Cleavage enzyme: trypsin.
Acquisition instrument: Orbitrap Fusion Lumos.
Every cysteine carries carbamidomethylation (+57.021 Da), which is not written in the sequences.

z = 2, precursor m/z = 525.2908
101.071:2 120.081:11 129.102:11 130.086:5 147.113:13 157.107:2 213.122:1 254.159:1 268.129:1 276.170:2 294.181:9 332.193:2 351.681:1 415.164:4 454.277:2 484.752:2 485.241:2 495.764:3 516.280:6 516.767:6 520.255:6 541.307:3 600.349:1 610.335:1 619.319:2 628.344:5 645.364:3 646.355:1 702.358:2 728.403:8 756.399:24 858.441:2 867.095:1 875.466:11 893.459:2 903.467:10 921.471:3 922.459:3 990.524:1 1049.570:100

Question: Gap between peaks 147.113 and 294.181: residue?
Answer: For a gap of 147.068, the match is phenylalanine (F), with residue mass 147.068.

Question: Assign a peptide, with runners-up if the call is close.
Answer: RPTVSSQFK
Certainty: very high, 99%

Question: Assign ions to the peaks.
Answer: {"immonium Q": 101.07, "immonium F": 120.08, "y1-H2O": 129.10, "y1-NH3": 130.09, "y1": 147.11, "b2": 254.16, "y2-H2O": 276.17, "y2": 294.18, "b4": 454.28, "precursor-H2O 2+": 516.28, "b5": 541.31, "a6": 600.35, "b6-H2O": 610.34, "b6": 628.34, "a7": 728.40, "b7": 756.40, "y8-H2O": 875.47, "b8": 903.47, "precursor": 1049.57}

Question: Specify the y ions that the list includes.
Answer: y1 and y2.

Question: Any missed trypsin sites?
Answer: Count: 0.

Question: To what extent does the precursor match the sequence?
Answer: The m/z calculates to 525.2905, so the error is +0.5 ppm.

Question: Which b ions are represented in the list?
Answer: b2, b4, b5, b6, b7 and b8.